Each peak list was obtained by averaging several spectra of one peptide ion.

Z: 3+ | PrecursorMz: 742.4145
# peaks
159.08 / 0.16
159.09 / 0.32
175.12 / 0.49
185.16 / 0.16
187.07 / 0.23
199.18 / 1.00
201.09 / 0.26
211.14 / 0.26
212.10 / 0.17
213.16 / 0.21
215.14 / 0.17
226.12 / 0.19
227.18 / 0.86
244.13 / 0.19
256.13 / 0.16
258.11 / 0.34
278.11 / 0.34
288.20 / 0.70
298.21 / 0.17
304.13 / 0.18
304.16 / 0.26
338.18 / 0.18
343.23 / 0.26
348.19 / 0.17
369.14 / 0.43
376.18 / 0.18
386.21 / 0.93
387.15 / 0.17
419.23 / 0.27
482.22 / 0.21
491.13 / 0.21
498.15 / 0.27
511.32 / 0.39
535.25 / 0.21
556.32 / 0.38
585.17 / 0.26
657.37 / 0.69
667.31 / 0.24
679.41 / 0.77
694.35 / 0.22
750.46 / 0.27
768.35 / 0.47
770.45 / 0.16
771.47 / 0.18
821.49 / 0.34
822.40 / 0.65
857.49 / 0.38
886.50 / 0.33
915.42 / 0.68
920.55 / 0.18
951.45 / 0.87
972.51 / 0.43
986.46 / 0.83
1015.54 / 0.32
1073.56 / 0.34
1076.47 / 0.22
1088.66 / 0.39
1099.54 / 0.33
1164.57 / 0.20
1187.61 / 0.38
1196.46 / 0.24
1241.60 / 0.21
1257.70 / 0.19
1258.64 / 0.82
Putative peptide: SAPAPVTVGNTAAPAVAAPAPAPVK
Confidence: 0.90
Modified residues: none; Theoretical neutral mass: 2224.2216 Da; Explained intensity: 16%; Protein: Maltose operon periplasmic protein (malM, P03841); Species: Escherichia coli; Order taken from the database: S1-A2, A4-A13, P14-A15, P19-A20, P21-A22, P23-K25
Fragment annotation:
y_3	343.23
y_5	511.32
y_7	679.41
y_8	750.46
y_9	821.49
y_10	920.55
y_12	1088.66
y_22+++	657.37
b_2	159.08
b_3	256.13

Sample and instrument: Sample: Escherichia coli. The peptide ions were fragmented by HCD.